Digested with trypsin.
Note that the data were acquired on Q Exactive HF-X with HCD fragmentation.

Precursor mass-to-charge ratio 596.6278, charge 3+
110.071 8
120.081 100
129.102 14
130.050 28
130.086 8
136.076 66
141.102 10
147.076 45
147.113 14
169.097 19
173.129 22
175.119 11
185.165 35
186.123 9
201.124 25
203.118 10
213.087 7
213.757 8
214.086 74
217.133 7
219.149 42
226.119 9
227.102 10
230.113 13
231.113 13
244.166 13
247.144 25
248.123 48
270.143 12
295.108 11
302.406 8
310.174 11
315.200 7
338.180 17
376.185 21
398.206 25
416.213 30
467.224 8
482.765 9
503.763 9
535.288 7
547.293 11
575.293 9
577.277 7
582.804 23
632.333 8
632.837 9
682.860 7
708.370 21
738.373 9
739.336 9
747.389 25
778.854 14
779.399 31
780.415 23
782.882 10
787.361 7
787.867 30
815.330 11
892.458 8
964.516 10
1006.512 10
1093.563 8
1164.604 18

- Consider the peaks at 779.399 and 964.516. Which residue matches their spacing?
  A difference of 185.117 is observed; it matches lysine (K) with carbamidomethylation, residue mass 185.116.

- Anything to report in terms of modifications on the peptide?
  Yes. To be listed: oxidation on M2 and carbamidomethylation on K8.

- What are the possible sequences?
  FM[Oxidation]ETVAEK[Carbamidomethyl]ALQEYR
Chance of being right: 90%

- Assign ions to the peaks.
  175.119 [y1 +R] | 338.180 [y2 +Y] | 467.224 [y3 +E] | 708.370 [y5 +LQ] | 779.399 [y6 +A] | 964.516 [y7 +K[Carbamidomethyl]] | 482.765 [y7(2+)] | 1093.563 [y8 +E] | 547.293 [y8(2+)] | 1164.604 [y9 +A] | 582.804 [y9(2+)] | 632.333 [y10(2+) +V] | 682.860 [y11(2+) +T] | 747.389 [y12(2+) +E] | 295.108 [b2 +FM[Oxidation]] | 577.277 [y4-H2O] | 738.373 [y12-H2O(2+)] | 231.113 [b2-CH4SO] | 575.293 [precursor-CH4SO(3+)] | 120.081 [immonium F] | 136.076 [immonium Y] | 632.837 [y10(2+) 13C]